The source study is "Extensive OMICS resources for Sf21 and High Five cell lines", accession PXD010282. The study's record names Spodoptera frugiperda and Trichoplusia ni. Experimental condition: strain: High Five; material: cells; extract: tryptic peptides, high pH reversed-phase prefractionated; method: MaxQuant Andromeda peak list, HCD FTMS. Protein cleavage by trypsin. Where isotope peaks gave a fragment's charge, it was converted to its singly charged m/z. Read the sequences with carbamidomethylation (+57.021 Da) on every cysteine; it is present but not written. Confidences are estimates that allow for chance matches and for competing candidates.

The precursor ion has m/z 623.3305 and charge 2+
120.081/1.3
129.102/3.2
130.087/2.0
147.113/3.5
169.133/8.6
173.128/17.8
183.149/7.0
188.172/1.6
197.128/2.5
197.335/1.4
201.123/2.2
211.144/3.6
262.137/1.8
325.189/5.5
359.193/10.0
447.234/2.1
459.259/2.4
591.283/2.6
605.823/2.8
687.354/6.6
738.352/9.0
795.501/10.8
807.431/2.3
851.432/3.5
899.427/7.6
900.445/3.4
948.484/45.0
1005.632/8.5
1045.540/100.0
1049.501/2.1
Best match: SLPPLFTMPDK
Confidence: 0.99
Modified residues: none; Chemical formula: C58H92N12O16S; Theoretical neutral mass: 1244.6475 Da; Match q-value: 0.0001; Source protein: Protein maelstrom homolog (LOC113503773, A0A7E5WMT4); Position in protein: 210-220; Protein's organism: Trichoplusia ni; Residues whose order the peaks leave open: S1-L2, T7-M8
Peak assignments:
ion	m/z
y1	147.113
y2	262.137
y3	359.193
y5	591.283
y6	738.352
y7	851.432
y8	948.484
y9	1045.540
b2	201.123
y1-H2O	129.102
y1-NH3	130.087
a2	173.128
internal LP-CO	183.149
internal LP	211.144
internal PLFT	459.259
internal PPLFTM	687.354
immonium F	120.081